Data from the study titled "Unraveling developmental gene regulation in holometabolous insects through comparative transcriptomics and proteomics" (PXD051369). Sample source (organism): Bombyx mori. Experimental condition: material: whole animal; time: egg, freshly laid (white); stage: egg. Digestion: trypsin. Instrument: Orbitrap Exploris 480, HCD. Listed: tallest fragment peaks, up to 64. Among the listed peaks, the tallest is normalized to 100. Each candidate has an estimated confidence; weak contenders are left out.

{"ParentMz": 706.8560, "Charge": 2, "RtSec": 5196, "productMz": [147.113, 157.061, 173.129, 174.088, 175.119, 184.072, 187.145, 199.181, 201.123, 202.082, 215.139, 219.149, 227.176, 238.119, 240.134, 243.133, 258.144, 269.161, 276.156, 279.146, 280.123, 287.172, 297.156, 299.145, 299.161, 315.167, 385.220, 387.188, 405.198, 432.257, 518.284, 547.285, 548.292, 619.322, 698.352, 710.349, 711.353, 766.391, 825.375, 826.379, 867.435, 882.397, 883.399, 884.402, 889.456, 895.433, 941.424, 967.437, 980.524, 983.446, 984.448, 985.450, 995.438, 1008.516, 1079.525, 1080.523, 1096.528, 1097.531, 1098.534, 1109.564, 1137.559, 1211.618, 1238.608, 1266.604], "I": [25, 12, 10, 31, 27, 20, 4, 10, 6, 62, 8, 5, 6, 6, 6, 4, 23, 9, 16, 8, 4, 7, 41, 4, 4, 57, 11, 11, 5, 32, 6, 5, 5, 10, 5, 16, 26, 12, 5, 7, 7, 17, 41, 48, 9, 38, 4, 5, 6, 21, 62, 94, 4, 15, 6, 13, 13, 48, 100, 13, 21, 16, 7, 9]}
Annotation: y(1) 147.113, y(2) 276.156, y(3) 405.198, y(4) 518.284, b(3) 385.220, b(5) 619.322, b(6) 766.391, b(7) 895.433, b(8) 1008.516, b(9) 1137.559, b(10) 1266.604, y(2)-H2O 258.144, y(3)-H2O 387.188, a(7) 867.435, a(8) 980.524, a(9) 1109.564, a(10) 1238.608
Sequence: RLDSFFELEEK
Assignment confidence: very strong
Molecular formula: C64H97N15O21 | Mass error: -0.6 ppm | Cleavages seen: 7 of 10 | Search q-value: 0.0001